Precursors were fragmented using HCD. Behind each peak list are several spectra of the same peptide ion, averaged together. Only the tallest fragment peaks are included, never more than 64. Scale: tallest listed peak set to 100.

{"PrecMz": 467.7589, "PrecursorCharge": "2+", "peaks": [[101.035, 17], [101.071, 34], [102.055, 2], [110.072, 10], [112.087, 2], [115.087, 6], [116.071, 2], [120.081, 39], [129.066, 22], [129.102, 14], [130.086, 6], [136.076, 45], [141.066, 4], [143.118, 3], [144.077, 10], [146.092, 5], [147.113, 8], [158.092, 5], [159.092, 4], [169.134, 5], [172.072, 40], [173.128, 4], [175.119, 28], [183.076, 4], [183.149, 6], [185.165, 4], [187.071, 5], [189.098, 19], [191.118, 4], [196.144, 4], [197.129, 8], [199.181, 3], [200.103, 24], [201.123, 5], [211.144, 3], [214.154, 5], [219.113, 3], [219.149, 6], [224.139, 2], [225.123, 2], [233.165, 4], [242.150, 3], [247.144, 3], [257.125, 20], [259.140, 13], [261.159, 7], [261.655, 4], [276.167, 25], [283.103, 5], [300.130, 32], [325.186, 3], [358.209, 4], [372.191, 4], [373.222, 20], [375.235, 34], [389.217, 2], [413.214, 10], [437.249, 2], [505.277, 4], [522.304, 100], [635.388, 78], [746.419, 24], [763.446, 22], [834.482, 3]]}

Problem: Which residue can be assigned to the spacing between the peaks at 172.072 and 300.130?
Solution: Gap 128.058: glutamine (Q), residue mass 128.059.

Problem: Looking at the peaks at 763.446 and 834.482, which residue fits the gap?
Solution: The residue matching the gap of 71.036 is alanine (A), residue mass 71.037.

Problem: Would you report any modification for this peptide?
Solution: Yes. On the peptide: carbamylation on the N-terminus.

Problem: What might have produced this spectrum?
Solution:
* [+43.0058]-GAQLFVTR - firm

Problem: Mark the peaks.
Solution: 175.12 = y1 +R, 276.17 = y2 +T, 375.24 = y3 +V, 522.30 = y4 +F, 261.66 = y4++, 635.39 = y5 +L, 763.45 = y6 +Q, 834.48 = y7 +A, 101.04 = b1 +[+43.0058]-G, 172.07 = b2 +A, 300.13 = b3 +Q, 413.21 = b4 +L, 158.09 = y1-NH3, 259.14 = y2-NH3, 358.21 = y3-NH3, 505.28 = y4-NH3, 746.42 = y6-NH3, 373.22 = y6-H2O++, 283.10 = b3-NH3, 144.08 = a2, 173.13 = internal VT-CO, 200.10 = internal AQ, 201.12 = internal VT, 214.15 = internal QL-CO, 219.15 = internal FV-CO, 233.17 = internal LF-CO, 242.15 = internal QL, 247.14 = internal FV, 261.16 = internal LF, 389.22 = internal QLF, 101.07 = imm Q, 112.09 = imm R-NH3, 120.08 = imm F

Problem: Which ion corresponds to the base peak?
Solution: That's y4 at m/z 522.304, in other words the last 4 residues (FVTR), charge 1+.

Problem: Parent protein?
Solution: Transcription termination/antitermination protein NusA (nusA, P0AFF6), residues 192 to 199.

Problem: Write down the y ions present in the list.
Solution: y1, y2, y3, y4, y5, y6 and y7.